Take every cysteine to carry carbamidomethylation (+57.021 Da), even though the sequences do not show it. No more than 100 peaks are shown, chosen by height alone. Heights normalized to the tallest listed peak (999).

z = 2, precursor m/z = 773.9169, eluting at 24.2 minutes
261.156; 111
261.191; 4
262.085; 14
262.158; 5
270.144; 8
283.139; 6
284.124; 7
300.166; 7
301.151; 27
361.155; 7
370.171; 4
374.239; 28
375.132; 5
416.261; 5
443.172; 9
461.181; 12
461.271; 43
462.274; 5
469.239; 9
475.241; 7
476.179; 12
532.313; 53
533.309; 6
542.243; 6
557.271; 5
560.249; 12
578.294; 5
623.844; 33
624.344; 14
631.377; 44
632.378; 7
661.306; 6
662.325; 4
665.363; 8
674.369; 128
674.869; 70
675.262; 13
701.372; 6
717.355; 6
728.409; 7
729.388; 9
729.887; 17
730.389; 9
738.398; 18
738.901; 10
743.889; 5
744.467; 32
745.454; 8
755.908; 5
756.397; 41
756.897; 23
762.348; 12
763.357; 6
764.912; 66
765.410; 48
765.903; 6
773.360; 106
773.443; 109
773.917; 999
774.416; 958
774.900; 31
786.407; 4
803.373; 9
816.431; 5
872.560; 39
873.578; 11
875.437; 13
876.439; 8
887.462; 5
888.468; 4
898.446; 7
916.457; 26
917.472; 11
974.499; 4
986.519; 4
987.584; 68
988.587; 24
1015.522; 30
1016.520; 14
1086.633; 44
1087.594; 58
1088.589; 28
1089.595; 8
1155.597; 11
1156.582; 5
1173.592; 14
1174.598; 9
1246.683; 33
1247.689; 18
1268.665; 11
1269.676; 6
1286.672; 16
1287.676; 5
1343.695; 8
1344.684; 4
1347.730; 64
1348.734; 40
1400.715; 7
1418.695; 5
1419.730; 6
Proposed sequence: AQTCVDKIVASIGGK
How sure: near certain, 99%
Modified residues: only the fixed ones
Share of listed intensity explained: 83%
Backbone bonds with an ion: 14 of 14
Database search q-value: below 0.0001
Protein: Lipoprotein (MXAN_4387, Q1D463)
Residues: 70-84
Precursor neutral mass: 1545.819 Da
Residues whose order the peaks leave open: none
Peak identities: 261.16 y3 | 262.09 int(TC) | 262.16 y3 13C | 283.14 b3-H2O | 284.12 b3-NH3 | 301.15 b3 | 361.16 int(TCV) | 374.24 y4 | 375.13 int(CVD) | 443.17 b4-H2O | 461.18 b4 | 461.27 y5 | 462.27 y5 13C | 476.18 int(TCVD) | 532.31 y6 | 542.24 b5-H2O | 560.25 b5 | 578.29 b11-H2O++ | 623.84 y12++ | 624.34 y12++ 13C | 631.38 y7 | 632.38 y7 13C | 665.36 y13-H2O++ | 674.37 y13++ | 674.87 y13++ 13C | 729.39 y14-H2O++ | 729.89 y14-NH3++ | 730.39 y14-NH3++ 13C | 738.40 y14++ | 738.90 y14++ 13C | 744.47 y8 | 764.91 parent-H2O++ | 765.41 parent-H2O++ 13C | 773.92 parent++ | 774.42 parent++ 13C | 803.37 b7 | 872.56 y9 | 898.45 b8-H2O | 916.46 b8 | 987.58 y10 | 988.59 y10 13C | 1015.52 b9 | 1016.52 b9 13C | 1173.59 b11 | 1174.60 b11 13C | 1246.68 y12 | 1247.69 y12 13C | 1268.67 b12-H2O | 1269.68 b12-H2O 13C | 1286.67 b12 | 1287.68 b12 13C | 1343.70 b13 | 1347.73 y13 | 1348.73 y13 13C | 1400.72 b14

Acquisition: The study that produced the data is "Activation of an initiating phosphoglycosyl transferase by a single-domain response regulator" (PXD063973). Source organism: Myxococcus xanthus DK 1622. Conditions of this sample: strain: DK1622 background; material: cells. Digested with trypsin. The spectra come from Orbitrap Exploris 480, and fragmentation was by HCD.